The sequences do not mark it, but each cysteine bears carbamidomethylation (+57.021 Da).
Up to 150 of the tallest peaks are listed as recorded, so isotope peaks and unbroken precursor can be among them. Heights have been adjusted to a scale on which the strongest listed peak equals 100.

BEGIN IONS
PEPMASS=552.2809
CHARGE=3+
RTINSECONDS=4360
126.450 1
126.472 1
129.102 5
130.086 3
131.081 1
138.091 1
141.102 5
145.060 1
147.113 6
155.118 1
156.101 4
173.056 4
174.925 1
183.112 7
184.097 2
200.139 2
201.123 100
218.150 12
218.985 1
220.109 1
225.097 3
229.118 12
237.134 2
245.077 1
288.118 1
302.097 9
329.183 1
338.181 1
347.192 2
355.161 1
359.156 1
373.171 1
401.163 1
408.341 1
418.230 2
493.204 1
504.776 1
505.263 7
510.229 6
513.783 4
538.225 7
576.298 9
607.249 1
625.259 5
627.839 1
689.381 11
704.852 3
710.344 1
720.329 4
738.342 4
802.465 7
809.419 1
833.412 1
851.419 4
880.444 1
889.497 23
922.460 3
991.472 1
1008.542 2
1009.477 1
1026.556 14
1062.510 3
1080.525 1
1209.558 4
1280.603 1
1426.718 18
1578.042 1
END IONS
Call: DLGDEVHSILASAEAK, 99%
Chemical formula: C70H115N19O27 | Precursor error: -0.1 ppm | Share of listed intensity explained: 79% | Bonds covered: 12 of 15 | Protein match: Signal recognition particle receptor subunit alpha homolog (SMACR_01309, A0A8S8ZUT1) | Taxon: Sordaria macrospora | Neutral mass: 1653.821 Da
Annotated peaks:
| m/z | ion |
|---|---|
| 201.123 | a2 |
| 889.497 | y9 |
| 1426.718 | y14 |
| 1026.556 | y10 |
| 218.150 | y2 |
| 229.118 | b2 |
| 689.381 | y7 |
| 302.097 | int(GDE) |
| 576.298 | y6 |
| 802.465 | y8 |
| 505.263 | y5 |
| 147.113 | y1 |
| 129.102 | y1-H2O |
| 173.056 | int(GD) |
| 513.783 | y10^2 |
| 225.097 | int(HS) |
| 704.852 | y14-H2O^2 |
| 130.086 | y1-NH3 |
| 418.230 | y4 |
| 237.134 | int(VH) |
| 347.192 | y3 |
| 200.139 | y2-H2O |
| 1008.542 | y10-H2O |
| 504.776 | y10-H2O^2 |
| 710.344 | b14-H2O^2 |
| 329.183 | y3-H2O |
| 359.156 | int(ASAE) |
| 373.171 | a4 |
| 401.163 | b4 |
| 288.118 | int(SAE) |
| 627.839 | y12^2 |
| 338.181 | int(HSI) |
| 245.077 | int(DE) |
| 145.060 | int(GD-CO) |

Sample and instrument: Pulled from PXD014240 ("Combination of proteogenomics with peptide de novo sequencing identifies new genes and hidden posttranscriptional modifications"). The sample was sourced from Sordaria macrospora. The digesting enzyme was trypsin.